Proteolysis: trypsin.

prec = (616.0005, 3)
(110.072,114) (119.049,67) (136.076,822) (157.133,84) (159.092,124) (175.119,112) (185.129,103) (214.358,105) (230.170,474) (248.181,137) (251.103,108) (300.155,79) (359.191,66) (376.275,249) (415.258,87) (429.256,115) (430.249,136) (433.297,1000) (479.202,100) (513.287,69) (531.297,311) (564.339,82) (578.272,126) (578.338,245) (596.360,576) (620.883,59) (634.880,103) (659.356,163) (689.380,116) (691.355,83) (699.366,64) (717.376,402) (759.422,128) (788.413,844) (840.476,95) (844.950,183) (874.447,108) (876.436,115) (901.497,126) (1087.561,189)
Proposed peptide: (+229.16)-AETWALADYYGK(+229.16) 99%
Molecular formula: C81[13C]8H130N16[15N]2O24 | Intensity explained: 73% | Residues the ladder does not order: A1-E2
Fragment ions:
433.30	y2
788.41	b5
136.08	imm. Y
596.36	y3
230.17	cleaved tag
717.38	b4
531.30	b3
376.28	y1
1087.56	b8
430.25	b2
759.42	y4
901.50	b6
159.09	imm. W
689.38	a4
874.45	y5
185.13	internal AL
157.13	internal AL-CO
300.16	internal LAD
513.29	b3-H2O
699.37	b4-H2O
Apparently also in the isolation window: (+229.16)-ITRQEIGQIVGC(+57.02)SR/3 at m/z 616.01, with y1 175.12, y4 479.20, y5 578.27, y6 691.36, y8 876.44